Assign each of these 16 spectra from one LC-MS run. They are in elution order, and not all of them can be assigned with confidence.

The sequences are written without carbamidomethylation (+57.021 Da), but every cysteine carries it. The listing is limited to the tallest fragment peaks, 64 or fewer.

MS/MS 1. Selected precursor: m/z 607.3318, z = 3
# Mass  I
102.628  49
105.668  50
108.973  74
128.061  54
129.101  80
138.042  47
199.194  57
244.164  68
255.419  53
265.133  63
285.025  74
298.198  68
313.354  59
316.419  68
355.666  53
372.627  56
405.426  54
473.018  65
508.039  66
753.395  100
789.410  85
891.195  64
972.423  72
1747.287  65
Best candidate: RGRKPQQQSAPAAEAPK
Posterior probability: 60%
Labelled peaks:
mz,ion
129.101,y1-H2O
244.164,y2
298.198,b5^2
753.395,b14^2

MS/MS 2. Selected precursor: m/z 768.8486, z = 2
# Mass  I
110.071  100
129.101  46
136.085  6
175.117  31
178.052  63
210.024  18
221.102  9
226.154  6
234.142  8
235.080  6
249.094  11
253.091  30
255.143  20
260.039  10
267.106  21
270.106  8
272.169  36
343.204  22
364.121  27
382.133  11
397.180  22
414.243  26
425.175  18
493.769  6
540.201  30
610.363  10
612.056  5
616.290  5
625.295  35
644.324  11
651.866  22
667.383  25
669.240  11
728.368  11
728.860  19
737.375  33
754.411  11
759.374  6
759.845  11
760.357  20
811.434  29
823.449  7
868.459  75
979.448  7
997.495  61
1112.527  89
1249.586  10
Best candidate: ASEHDEGGSGPVAAPR
Posterior probability: 99%
Labelled peaks:
mz,ion
110.071,H immonium
175.117,y1
249.094,int EH-H2O
253.091,int HD
255.143,y2-NH3
267.106,int EH
270.106,b3-H2O
272.169,y2
343.204,y3
364.121,int EHD-H2O
382.133,int EHD
397.180,a4
414.243,y4
425.175,b4
540.201,b5
610.363,y6
616.290,y13-H2O^2
625.295,y13^2
667.383,y7
669.240,b6
754.411,y8
759.845,parent-H2O^2
811.434,y9
868.459,y10
997.495,y11
1112.527,y12
1249.586,y13

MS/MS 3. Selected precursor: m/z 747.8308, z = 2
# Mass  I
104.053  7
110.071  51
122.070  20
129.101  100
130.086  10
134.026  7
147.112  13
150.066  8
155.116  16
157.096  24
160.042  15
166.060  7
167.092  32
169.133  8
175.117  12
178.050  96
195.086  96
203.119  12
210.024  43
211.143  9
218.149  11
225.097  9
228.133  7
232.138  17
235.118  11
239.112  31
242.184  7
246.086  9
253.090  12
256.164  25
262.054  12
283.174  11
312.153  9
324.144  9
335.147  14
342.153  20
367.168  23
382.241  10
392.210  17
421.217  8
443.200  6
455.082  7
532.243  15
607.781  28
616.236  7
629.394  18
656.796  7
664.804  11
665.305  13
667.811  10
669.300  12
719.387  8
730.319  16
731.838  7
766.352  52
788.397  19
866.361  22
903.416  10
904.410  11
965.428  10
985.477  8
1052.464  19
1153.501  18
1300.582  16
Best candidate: GHFTSVTAETECR
Posterior probability: 99%
Labelled peaks:
mz,ion
110.071,H immonium
167.092,a2
175.117,y1
195.086,b2
324.144,b3-H2O
335.147,y2
342.153,b3
443.200,b4
866.361,y7
965.428,y8
1052.464,y9
1153.501,y10
1300.582,y11

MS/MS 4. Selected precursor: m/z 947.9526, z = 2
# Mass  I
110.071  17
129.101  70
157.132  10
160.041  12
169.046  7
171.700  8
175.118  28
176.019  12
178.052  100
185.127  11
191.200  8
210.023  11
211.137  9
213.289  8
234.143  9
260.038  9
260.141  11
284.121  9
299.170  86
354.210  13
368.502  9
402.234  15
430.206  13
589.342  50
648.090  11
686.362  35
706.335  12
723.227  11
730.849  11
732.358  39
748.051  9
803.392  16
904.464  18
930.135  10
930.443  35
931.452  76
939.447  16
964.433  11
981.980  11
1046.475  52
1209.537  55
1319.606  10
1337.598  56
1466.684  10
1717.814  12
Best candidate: LANMKQYDQATQAQER
Posterior probability: 99%
Labelled peaks:
mz,ion
157.132,a2
175.118,y1
185.127,b2
260.141,int MK
299.170,b3
430.206,b4
686.362,b6
732.358,y6
803.392,y7
931.452,y8
939.447,parent-NH3^2
1046.475,y9
1209.537,y10
1319.606,y11-H2O
1337.598,y11

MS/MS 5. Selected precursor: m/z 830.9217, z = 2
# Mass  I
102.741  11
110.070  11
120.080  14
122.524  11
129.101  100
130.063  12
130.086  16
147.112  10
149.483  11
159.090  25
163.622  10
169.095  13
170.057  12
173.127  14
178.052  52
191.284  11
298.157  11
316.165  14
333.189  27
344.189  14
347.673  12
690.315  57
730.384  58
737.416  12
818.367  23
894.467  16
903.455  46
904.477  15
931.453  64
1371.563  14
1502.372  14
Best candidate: RAFEADQIPATQWK
Posterior probability: 90%
Labelled peaks:
mz,ion
120.080,F immonium
129.101,y1-H2O
130.086,y1-NH3
147.112,y1
159.090,W immonium
169.095,int PA
316.165,y2-NH3
333.189,y2
690.315,b6
730.384,y6
818.367,b7
903.455,a8
931.453,b8

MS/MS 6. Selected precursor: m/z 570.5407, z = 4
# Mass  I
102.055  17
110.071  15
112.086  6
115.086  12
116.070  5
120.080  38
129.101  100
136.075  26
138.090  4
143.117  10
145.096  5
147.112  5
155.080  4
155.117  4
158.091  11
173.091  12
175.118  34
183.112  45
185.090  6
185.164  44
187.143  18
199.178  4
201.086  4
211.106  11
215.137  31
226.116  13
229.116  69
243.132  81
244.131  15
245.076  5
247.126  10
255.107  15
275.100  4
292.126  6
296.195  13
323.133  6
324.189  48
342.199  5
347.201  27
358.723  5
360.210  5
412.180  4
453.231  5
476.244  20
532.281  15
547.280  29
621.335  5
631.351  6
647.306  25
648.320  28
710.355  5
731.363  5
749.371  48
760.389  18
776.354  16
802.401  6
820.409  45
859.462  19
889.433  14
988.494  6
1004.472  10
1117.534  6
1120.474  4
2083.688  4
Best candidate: VIDRFLDELDDKATTAEATR
Posterior probability: 99%
Labelled peaks:
mz,ion
102.055,E immonium
112.086,R-NH3 immonium
120.080,F immonium
158.091,y1-NH3
175.118,y1
185.164,a2
347.201,y3
476.244,y4
532.281,int IDRF
547.280,y5
631.351,b5
648.320,y6
731.363,y7-H2O
749.371,y7
802.401,y8-H2O
820.409,y8
859.462,b7
889.433,y16-H2O^2
988.494,b8

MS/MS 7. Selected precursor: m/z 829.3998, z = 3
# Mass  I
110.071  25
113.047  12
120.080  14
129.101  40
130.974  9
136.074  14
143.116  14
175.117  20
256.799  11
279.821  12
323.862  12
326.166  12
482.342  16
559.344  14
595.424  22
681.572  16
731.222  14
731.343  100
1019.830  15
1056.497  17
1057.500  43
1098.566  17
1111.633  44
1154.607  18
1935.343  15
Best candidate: RIVLISDGEDTCAPLDPCEVAR
Posterior probability: 90%
Labelled peaks:
mz,ion
175.117,y1
326.166,int PLD
482.342,b4
595.424,b5
731.343,y6
1056.497,y9
1098.566,b10

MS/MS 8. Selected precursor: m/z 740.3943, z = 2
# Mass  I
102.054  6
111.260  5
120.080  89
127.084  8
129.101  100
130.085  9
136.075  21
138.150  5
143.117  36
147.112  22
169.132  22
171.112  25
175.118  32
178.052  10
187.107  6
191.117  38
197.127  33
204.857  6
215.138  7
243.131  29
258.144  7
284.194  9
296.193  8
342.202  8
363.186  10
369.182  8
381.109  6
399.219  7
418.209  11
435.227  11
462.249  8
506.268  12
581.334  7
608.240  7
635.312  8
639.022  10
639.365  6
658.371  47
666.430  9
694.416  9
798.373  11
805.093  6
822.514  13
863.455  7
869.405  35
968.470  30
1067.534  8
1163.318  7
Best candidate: AVLEVVAYEAPYR
Posterior probability: 99%
Labelled peaks:
mz,ion
102.054,E immonium
136.075,Y immonium
143.117,a2
171.112,b2
175.118,y1
284.194,b3
399.219,int EVVA
418.209,y3-NH3
435.227,y3
506.268,y4
635.312,y5
798.373,y6
869.405,y7
968.470,y8
1067.534,y9

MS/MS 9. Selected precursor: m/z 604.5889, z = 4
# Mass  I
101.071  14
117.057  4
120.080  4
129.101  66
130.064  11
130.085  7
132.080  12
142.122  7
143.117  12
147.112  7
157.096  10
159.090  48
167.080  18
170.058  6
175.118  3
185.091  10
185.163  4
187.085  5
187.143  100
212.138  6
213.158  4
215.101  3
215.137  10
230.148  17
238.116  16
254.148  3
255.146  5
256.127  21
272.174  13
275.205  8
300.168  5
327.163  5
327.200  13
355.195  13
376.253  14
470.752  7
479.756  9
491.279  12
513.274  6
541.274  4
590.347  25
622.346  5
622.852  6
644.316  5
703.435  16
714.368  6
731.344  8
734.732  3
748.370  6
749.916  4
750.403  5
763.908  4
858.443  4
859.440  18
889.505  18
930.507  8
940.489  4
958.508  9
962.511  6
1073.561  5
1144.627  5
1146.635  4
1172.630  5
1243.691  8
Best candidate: TLGGIREMSKVPSAVWIVDTKK
Posterior probability: 99%
Labelled peaks:
mz,ion
129.101,y1-H2O
130.085,y1-NH3
147.112,y1
157.096,int PS-CO
159.090,W immonium
167.080,int PS-H2O
185.091,int PS
185.163,int IV-CO
187.143,a2
212.138,int TK-H2O
213.158,int IV
215.101,int VD
215.137,b2
230.148,int TK
238.116,int PSA-H2O
254.148,b3-H2O
256.127,int PSA
272.174,int WI-CO
275.205,y2
300.168,int WI
355.195,b7-H2O^2
376.253,y3
491.279,y4
541.274,int PSAVW
590.347,y5
622.346,y11^2
622.852,y11^2 isotope
703.435,y6
714.368,b14^2
763.908,b15^2
858.443,b8
889.505,y7
1073.561,b10
1146.635,y10
1172.630,b11
1243.691,y11

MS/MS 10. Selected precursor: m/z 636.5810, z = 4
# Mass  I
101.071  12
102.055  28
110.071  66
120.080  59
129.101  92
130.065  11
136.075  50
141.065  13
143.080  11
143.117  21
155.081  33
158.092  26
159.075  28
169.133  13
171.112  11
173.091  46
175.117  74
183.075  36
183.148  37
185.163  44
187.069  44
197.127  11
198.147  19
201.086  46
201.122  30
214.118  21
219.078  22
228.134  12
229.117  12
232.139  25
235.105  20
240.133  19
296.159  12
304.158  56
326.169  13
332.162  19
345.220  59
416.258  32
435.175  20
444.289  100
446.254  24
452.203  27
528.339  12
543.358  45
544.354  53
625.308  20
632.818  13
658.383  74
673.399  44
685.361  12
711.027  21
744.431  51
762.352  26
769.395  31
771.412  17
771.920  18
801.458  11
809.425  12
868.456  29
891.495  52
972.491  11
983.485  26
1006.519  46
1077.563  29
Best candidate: EALVNIRAEAGGVDAADFAEKLQR
Posterior probability: 90%
Labelled peaks:
mz,ion
101.071,Q immonium
102.055,a1
120.080,F immonium
158.092,y1-NH3
173.091,a2
175.117,y1
183.075,b2-H2O
201.086,b2
214.118,int GGV
296.159,b3-H2O
416.258,y3
446.254,y7^2
544.354,y4
673.399,y5
711.027,y20^3
744.431,y6
769.395,b16^2
891.495,y7
1006.519,y8
1077.563,y9

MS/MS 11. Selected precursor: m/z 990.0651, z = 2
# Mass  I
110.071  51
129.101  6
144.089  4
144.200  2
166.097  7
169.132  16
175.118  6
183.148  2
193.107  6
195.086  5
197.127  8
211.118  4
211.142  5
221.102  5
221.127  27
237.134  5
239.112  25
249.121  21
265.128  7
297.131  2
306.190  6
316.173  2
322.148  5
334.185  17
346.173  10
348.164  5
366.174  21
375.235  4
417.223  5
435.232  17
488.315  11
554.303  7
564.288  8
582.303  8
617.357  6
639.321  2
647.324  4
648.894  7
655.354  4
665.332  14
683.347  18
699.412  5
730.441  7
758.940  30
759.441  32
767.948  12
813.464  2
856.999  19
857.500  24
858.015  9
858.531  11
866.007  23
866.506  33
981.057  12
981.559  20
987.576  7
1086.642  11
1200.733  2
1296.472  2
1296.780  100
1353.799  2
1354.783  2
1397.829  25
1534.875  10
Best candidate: TFPVHTPIVEKIELVTR
Posterior probability: 99%
Labelled peaks:
mz,ion
110.071,H immonium
169.132,int PV-CO
175.118,y1
183.148,int PI-CO
197.127,int PV
211.118,int HT-CO
211.142,int PI
221.102,int HT-H2O
221.127,a2
237.134,int VH
239.112,int HT
249.121,b2
334.185,int PVH
346.173,b3
375.235,y3
435.232,int PVHT
488.315,y4
554.303,a5
564.288,b5-H2O
582.303,b5
617.357,y5
648.894,y11^2
655.354,a6
665.332,b6-H2O
683.347,b6
699.412,y12^2
730.441,y6
758.940,y13-H2O^2
759.441,y13-NH3^2
767.948,y13^2
856.999,y15-H2O^2
857.500,y15-NH3^2
858.531,y7
866.007,y15^2
866.506,y15^2 isotope
981.057,parent-H2O^2
981.559,parent-NH3^2
987.576,y8
1086.642,y9
1296.780,y11
1397.829,y12
1534.875,y13

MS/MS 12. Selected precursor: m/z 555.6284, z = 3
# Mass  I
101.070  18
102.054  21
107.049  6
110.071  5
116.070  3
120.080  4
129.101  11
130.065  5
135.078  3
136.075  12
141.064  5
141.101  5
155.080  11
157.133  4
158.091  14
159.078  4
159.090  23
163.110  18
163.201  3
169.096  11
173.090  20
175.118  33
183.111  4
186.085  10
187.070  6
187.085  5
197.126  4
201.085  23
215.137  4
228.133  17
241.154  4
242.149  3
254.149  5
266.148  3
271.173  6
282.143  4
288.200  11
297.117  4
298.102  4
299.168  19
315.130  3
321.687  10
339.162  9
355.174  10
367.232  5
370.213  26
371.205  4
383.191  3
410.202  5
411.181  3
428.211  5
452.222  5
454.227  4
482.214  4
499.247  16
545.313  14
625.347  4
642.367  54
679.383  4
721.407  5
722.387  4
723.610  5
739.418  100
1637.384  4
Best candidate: AELNALQADPPAWLR
Posterior probability: 95%
Labelled peaks:
mz,ion
101.070,Q immonium
102.054,E immonium
141.101,int PA-CO
158.091,y1-NH3
159.090,W immonium
169.096,int PA
173.090,a2
175.118,y1
186.085,int NA
187.070,int AD
201.085,b2
228.133,int LN
242.149,int LQ
266.148,int PPA
271.173,y2-NH3
288.200,y2
299.168,int LNA
321.687,y5^2
355.174,int PAW
370.213,y6^2
371.205,int AWL
410.202,b4-H2O
411.181,b4-NH3
428.211,b4
452.222,int PPAW
499.247,b5
545.313,y4
642.367,y5
739.418,y6

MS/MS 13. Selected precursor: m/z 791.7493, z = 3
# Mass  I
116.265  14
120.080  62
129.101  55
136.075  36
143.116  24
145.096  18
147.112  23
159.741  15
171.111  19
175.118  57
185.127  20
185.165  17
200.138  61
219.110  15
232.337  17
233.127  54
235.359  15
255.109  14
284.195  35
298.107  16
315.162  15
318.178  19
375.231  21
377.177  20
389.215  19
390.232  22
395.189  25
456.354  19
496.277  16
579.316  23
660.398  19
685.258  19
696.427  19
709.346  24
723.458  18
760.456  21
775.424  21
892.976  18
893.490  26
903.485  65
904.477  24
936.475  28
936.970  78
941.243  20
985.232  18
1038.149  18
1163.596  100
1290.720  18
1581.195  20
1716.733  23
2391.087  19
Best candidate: VALAFPPAENLSPYGADATLLSR
Posterior probability: 90%
Labelled peaks:
mz,ion
120.080,F immonium
136.075,Y immonium
143.116,a2
171.111,b2
175.118,y1
284.195,b3
315.162,int NLS
375.231,y3
395.189,int PPAE
660.398,y6
775.424,y7
903.485,y9
936.475,y18^2
1163.596,y11

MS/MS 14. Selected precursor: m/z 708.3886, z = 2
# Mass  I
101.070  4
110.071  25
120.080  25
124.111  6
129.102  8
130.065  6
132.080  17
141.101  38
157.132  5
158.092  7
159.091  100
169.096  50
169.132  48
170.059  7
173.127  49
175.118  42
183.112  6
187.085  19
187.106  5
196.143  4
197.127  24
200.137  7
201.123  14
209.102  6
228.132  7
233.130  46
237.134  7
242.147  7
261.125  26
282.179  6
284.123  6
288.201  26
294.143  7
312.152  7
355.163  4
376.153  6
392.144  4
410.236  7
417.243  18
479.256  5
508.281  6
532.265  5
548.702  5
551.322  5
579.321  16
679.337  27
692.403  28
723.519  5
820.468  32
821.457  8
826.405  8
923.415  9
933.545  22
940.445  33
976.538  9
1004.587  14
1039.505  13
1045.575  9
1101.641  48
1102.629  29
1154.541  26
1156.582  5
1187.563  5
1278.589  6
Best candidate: GAWPAIQLAFVSR
Posterior probability: 99%
Labelled peaks:
mz,ion
101.070,a2
120.080,F immonium
158.092,y1-NH3
159.091,W immonium
175.118,y1
282.179,int PAI
410.236,int PAIQ
508.281,y4
551.322,y10^2
579.321,y5
692.403,y6
820.468,y7
933.545,y8
1004.587,y9
1101.641,y10
Probably co-isolated: M(+15.99)LDVNFFDELR (2+, m/z 707.83): b2 261.125, y2 288.201, b3 376.153, y3 417.243, y4 532.265, y5 679.337, y6 826.405, y7 940.445, y9 1154.541

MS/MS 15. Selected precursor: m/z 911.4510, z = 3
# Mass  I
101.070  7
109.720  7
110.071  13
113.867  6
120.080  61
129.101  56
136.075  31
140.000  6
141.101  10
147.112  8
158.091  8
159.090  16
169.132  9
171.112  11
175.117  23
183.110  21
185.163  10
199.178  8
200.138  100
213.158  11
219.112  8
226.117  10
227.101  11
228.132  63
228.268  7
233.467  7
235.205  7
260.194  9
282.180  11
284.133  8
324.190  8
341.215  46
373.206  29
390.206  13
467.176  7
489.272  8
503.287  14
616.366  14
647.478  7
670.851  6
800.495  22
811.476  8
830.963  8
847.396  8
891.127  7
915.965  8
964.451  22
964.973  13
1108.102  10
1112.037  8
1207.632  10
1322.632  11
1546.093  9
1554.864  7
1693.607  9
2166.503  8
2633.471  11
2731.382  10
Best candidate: NLLVAFM(+15.99)PWEGHNYEDAIILSQR
Posterior probability: 90%
Labelled peaks:
mz,ion
101.070,Q immonium
110.071,H immonium
120.080,F immonium
136.075,Y immonium
158.091,y1-NH3
159.090,W immonium
171.112,int VA
175.117,y1
185.163,int LV-CO
200.138,a2
213.158,int LV
219.112,int AF
228.132,b2
324.190,b3-NH3
341.215,b3
390.206,y3
503.287,y4
616.366,y5
800.495,y7
964.451,y16^2
1207.632,y10

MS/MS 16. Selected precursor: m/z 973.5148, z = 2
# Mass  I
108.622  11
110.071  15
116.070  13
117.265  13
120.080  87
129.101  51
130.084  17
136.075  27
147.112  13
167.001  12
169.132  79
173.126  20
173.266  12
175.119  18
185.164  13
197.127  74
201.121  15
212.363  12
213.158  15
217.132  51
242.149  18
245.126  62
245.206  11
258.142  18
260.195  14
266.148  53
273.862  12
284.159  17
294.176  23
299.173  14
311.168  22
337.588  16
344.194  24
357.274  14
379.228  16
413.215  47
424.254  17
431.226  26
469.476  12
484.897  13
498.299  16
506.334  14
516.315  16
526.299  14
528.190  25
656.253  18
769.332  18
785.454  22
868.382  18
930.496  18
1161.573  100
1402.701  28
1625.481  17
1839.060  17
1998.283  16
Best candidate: FPVSIGALPEDADQLVFK
Posterior probability: 90%
Labelled peaks:
mz,ion
120.080,F immonium
129.101,y1-H2O
130.084,y1-NH3
147.112,y1
217.132,a2
242.149,int IGA
245.126,b2
258.142,int SIG
266.148,int PVS-H2O
284.159,int PVS
294.176,y2
344.194,b3
413.215,b4-H2O
431.226,b4
506.334,y4
526.299,b5-H2O
528.190,int PEDAD
785.454,b8
1161.573,y10
1402.701,y13

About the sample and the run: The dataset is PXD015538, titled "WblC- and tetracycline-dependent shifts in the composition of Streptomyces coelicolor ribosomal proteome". Origin (species): Streptomyces coelicolor A3(2). YEME cultures treated with 0.25 µg/ml tetracycline for 2 h; 70S ribosomes purified by sucrose gradient, urea denatured, reduced, alkylated, trypsin digested, C18 cleaned; nanoLC C18 100 min gradient, Q Exactive HCD, label-free quantification in MaxQuant. The sample: strain: A3(2); material: 70S ribosome fraction; genotype: wild type; treatment: untreated. Protease: trypsin. The mass spectrometer used was Q Exactive, with HCD as the fragmentation method.